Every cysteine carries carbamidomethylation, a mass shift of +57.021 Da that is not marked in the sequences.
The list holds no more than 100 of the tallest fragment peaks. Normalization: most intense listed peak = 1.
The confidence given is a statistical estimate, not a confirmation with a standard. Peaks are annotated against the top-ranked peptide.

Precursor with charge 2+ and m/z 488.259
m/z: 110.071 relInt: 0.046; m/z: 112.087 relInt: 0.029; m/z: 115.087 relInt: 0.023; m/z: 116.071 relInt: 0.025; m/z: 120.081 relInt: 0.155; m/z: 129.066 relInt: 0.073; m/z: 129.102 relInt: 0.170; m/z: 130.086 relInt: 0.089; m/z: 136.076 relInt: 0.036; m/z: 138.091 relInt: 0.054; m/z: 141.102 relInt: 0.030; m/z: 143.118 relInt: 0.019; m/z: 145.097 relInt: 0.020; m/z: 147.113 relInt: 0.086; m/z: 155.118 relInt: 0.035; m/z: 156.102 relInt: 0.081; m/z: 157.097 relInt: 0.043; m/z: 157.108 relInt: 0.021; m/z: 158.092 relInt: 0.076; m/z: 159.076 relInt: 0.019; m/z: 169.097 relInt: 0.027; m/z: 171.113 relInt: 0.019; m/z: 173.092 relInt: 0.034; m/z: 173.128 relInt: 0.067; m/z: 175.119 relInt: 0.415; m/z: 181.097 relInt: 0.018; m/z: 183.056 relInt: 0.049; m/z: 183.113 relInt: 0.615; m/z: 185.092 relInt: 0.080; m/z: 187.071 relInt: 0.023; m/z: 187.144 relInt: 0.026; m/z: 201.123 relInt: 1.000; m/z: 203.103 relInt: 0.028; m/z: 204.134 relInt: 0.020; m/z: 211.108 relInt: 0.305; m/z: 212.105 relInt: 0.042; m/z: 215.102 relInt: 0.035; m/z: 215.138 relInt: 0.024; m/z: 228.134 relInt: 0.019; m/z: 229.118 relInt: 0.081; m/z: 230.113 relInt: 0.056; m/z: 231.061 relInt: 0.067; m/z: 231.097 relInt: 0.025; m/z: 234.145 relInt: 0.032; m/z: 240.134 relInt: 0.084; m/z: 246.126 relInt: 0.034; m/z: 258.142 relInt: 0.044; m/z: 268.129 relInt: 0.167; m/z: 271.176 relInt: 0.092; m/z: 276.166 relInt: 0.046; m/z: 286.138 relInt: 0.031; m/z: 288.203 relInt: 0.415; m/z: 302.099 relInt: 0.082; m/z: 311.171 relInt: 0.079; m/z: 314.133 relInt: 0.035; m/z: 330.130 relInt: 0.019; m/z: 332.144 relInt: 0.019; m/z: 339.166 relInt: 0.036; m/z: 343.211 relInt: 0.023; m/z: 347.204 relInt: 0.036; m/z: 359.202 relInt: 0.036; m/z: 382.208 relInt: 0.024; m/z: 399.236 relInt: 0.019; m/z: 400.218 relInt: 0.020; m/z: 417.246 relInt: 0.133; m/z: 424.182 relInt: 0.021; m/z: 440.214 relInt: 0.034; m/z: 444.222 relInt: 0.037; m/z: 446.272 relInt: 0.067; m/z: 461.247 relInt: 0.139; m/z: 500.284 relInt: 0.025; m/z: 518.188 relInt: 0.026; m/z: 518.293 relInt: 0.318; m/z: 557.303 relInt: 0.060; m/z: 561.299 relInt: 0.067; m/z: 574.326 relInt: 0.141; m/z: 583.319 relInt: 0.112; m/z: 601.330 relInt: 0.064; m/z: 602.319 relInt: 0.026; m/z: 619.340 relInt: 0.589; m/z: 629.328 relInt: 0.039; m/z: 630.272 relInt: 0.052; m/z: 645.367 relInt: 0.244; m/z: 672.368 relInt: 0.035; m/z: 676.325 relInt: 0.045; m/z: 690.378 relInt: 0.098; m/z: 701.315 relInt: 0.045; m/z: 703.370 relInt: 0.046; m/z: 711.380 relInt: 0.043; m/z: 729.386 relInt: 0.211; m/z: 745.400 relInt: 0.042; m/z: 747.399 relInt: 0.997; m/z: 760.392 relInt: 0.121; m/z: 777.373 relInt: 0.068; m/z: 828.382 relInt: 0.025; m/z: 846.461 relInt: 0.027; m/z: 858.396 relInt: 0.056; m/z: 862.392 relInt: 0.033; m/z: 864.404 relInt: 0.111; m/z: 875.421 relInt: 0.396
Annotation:
y1 +R: 175.12
y2 +L: 288.20
y3 +E: 417.25
y4 +T: 518.29
y5 +T: 619.34
y6 +A: 690.38
y7 +G: 747.40
y8 +V: 846.46
b2 +EV: 229.12
b3 +G: 286.14
y1-18: 157.11
y1-17: 158.09
y2-17: 271.18
y3-18: 399.24
y3-17: 400.22
y4-18: 500.28
y5-18: 601.33
y5-17: 602.32
y6-18: 672.37
y7-18: 729.39
b2-18: 211.11
b3-18: 268.13
b4-18: 339.17
b5-18: 440.21
a2: 201.12
a3: 258.14
internal GA: 129.07
internal VG-28: 129.10
internal AT-28: 145.10
internal VG: 157.10
internal AT: 173.09
internal TT-18: 185.09
internal TT: 203.10
internal GAT-18: 212.11
internal VGA: 228.13
internal GAT: 230.11
internal TE: 231.10
internal TTE-18: 314.13
internal TTE: 332.14
immonium R-17: 112.09
Likeliest peptide: EVGATTELR [0.99]
PTMs: none
Formula: C40H70N12O16
Calculated mass: 974.5033 Da
Backbone bonds with an ion: 8 of 8
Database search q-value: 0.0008
Order taken from the database: none

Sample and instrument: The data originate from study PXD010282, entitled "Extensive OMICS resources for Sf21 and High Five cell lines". Organisms in this study: Spodoptera frugiperda and Trichoplusia ni. Sample details: strain: Sf21; material: cells; extract: tryptic peptides, high pH reversed-phase prefractionated; method: MaxQuant Andromeda peak list, HCD FTMS. Proteins were digested with trypsin. These are deconvoluted peaks, so an ion of higher charge, the precursor included, can appear at its 1+ m/z.